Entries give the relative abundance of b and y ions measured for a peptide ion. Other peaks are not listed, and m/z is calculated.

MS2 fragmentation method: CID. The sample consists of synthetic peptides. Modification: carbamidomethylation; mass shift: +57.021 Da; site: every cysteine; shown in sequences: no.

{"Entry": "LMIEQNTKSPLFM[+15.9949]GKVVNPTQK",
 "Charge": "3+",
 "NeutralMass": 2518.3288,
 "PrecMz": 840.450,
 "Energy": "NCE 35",
 "data": {"737.908": [999, "y13(2+)"],"1081.567": [928, "y19(2+)"],"785.452": [856, "y7"],"953.017": [785, "y17(2+)"],"781.424": [714, "y14(2+)"],"1017.046": [500, "y18(2+)"],"1024.039": [500, "b18(2+)"],"686.383": [428, "y6"],"970.568": [428, "y9"],"917.484": [357, "b16(2+)"],"1138.109": [357, "y20(2+)"],"473.272": [285, "y4"],"587.315": [285, "y5"],"803.902": [285, "b14(2+)"],"1045.535": [285, "b9"],"1072.566": [285, "b19(2+)"],"632.840": [214, "y11(2+)"],"895.995": [214, "y16(2+)"],"1117.603": [214, "y10"],"1255.672": [214, "b11"],"487.258": [143, "b4"],"559.305": [143, "y10(2+)"],"615.317": [143, "b5"],"689.382": [143, "y12(2+)"],"729.360": [143, "b6"],"958.503": [143, "b8"],"967.018": [143, "b17(2+)"],"1123.090": [143, "b20(2+)"],"1187.119": [143, "b21(2+)"],"1264.672": [143, "y11"],"1402.740": [143, "b12"],"358.216": [71, "b3"],"775.391": [71, "b13(2+)"],"867.950": [71, "b15(2+)"],"913.547": [71, "y8"]}}

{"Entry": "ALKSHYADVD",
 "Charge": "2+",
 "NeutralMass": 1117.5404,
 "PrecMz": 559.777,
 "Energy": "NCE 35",
 "data": {"493.259": [999, "b9(2+)"],"443.725": [300, "b8(2+)"],"467.717": [170, "y8(2+)"],"537.314": [170, "b5"],"886.442": [170, "b8"],"771.415": [140, "b7"],"700.378": [120, "b6"],"806.332": [100, "y7"],"934.427": [90, "y8"],"233.113": [70, "y2"],"350.692": [40, "b6(2+)"],"386.211": [40, "b7(2+)"],"582.241": [40, "y5"],"719.299": [40, "y6"],"185.128": [30, "b2"],"400.255": [30, "b4"],"419.177": [30, "y4"],"524.259": [30, "y9(2+)"],"348.140": [20, "y3"],"985.510": [20, "b9"],"313.223": [10, "b3"]}}

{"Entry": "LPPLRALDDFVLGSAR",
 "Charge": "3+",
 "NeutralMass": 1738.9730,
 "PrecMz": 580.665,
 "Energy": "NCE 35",
 "data": {"765.425": [999, "y14(2+)"],"716.899": [470, "y13(2+)"],"619.351": [340, "b11(2+)"],"503.294": [310, "y5"],"390.210": [250, "y4"],"675.893": [220, "b12(2+)"],"569.816": [130, "b10(2+)"],"813.952": [70, "y15(2+)"],"602.362": [60, "y6"],"749.430": [60, "y7"],"783.438": [60, "b15(2+)"],"211.144": [50, "b2"],"496.282": [50, "b9(2+)"],"747.919": [50, "b14(2+)"],"381.255": [40, "b7(2+)"],"490.246": [40, "y9(2+)"],"660.357": [40, "y12(2+)"],"333.188": [30, "y3"],"438.769": [30, "b8(2+)"],"704.403": [30, "b13(2+)"],"761.503": [30, "b7"],"252.150": [20, "y5(2+)"],"308.197": [20, "b3"],"375.219": [20, "y7(2+)"],"421.281": [20, "b4"],"648.419": [20, "b6"],"1138.625": [20, "b10"],"1237.694": [20, "b11"],"175.119": [10, "y1"],"246.156": [10, "y2"],"301.685": [10, "y6(2+)"],"324.713": [10, "b6(2+)"],"864.457": [10, "y8"],"991.557": [10, "b9"]}}

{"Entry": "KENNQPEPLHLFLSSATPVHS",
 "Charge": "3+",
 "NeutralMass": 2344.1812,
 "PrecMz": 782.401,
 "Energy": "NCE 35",
 "data": {"1052.047": [999, "b19(2+)"],"953.987": [771, "b17(2+)"],"724.370": [719, "b12(2+)"],"594.294": [596, "b10(2+)"],"650.836": [491, "b11(2+)"],"1045.531": [473, "y10"],"698.347": [386, "y7"],"753.409": [368, "y14(2+)"],"903.463": [368, "b16(2+)"],"824.428": [350, "b14(2+)"],"898.463": [333, "y9"],"439.230": [316, "y4"],"579.811": [245, "y11(2+)"],"648.341": [210, "y12(2+)"],"840.385": [210, "b7"],"1050.521": [210, "b9"],"1109.050": [210, "y20(2+)"],"540.278": [193, "y5"],"866.457": [193, "y16(2+)"],"867.944": [193, "b15(2+)"],"1158.615": [175, "y11"],"711.342": [158, "b6"],"611.315": [140, "y6"],"1044.529": [140, "y19(2+)"],"704.883": [123, "y13(2+)"],"243.109": [105, "y2"],"614.289": [105, "b5"],"1120.577": [105, "b20(2+)"],"1002.513": [88, "b18(2+)"],"420.696": [70, "b7(2+)"],"523.269": [70, "y10(2+)"],"525.764": [70, "b9(2+)"],"930.486": [70, "y17(2+)"],"937.437": [70, "b8"],"987.508": [70, "y18(2+)"],"469.222": [53, "b8(2+)"],"486.231": [53, "b4"],"817.930": [53, "y15(2+)"],"1187.580": [53, "b10"],"342.177": [35, "y3"],"356.175": [35, "b6(2+)"],"372.188": [35, "b3"],"1295.674": [35, "y12"],"258.145": [18, "b2"],"307.648": [18, "b5(2+)"],"349.677": [18, "y7(2+)"],"393.193": [18, "y8(2+)"]}}

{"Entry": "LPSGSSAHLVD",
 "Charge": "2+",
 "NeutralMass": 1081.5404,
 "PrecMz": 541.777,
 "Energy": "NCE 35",
 "data": {"425.725": [999, "b9(2+)"],"485.235": [869, "y10(2+)"],"475.259": [679, "b10(2+)"],"369.182": [470, "b8(2+)"],"737.358": [320, "b8"],"872.411": [270, "y9"],"850.442": [210, "b9"],"442.230": [190, "b5"],"233.113": [70, "y2"],"785.379": [70, "y8"],"211.144": [60, "b2"],"355.198": [50, "b4"],"641.325": [50, "y6"],"969.464": [50, "y10"],"483.256": [40, "y4"],"728.357": [30, "y7"],"298.176": [20, "b3"],"346.197": [20, "y3"],"436.709": [20, "y9(2+)"],"554.293": [20, "y5"],"600.299": [20, "b7"],"529.262": [10, "b6"],"949.510": [10, "b10"]}}

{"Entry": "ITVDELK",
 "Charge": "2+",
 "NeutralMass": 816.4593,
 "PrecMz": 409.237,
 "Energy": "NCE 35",
 "data": {"603.335": [999, "y5"],"215.139": [370, "b2"],"704.383": [270, "y6"],"260.197": [90, "y2"],"504.266": [90, "y4"],"558.277": [30, "b5"],"389.239": [20, "y3"],"429.234": [20, "b4"]}}